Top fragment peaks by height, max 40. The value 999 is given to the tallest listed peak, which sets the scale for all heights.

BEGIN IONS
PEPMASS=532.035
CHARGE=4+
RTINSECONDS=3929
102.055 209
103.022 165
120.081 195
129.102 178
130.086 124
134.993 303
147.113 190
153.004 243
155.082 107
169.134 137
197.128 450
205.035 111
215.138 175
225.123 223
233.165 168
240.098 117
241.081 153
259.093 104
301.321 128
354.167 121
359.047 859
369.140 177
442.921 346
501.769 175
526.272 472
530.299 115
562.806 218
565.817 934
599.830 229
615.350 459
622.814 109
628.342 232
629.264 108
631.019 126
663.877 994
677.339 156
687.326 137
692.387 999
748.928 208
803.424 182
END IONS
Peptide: ELEEQLGPVAEETRARLGK
Assignment confidence: 0.90
Other candidates: n/a
Modified residues: none | Calculated monoisotopic mass: 2124.1175 Da | Bond coverage: 8 of 18 | Protein: Apolipoprotein E (Apoe, P08226) | Species: Mus musculus
Ion assignments: 692.387 = y13++ | 663.877 = y12++ | 565.817 = y10++ | 615.350 = y11++ | 197.128 = internal PV | 442.921 = y12+++ | 628.342 = y17+++ | 225.123 = b2-H2O+ | 102.055 = a1+ | 748.928 = y14++ | 147.113 = y1+ | 129.102 = y1-H2O+ | 215.138 = a2+ | 241.081 = internal EE-H2O | 169.134 = internal PV-CO | 130.086 = y1-NH3+ | 354.167 = b3-H2O+ | 530.299 = y9++ | 155.082 = internal GP | 259.093 = internal EE

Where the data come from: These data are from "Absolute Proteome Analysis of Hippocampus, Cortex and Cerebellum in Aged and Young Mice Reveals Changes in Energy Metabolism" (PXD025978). Derived from Mus musculus. Experimental condition: strain: C57BL/10J; extract: SDS lysate, MED FASP LysC and trypsin digest. Proteins were cut into peptides with trypsin. These are HCD spectra acquired on Q Exactive HF.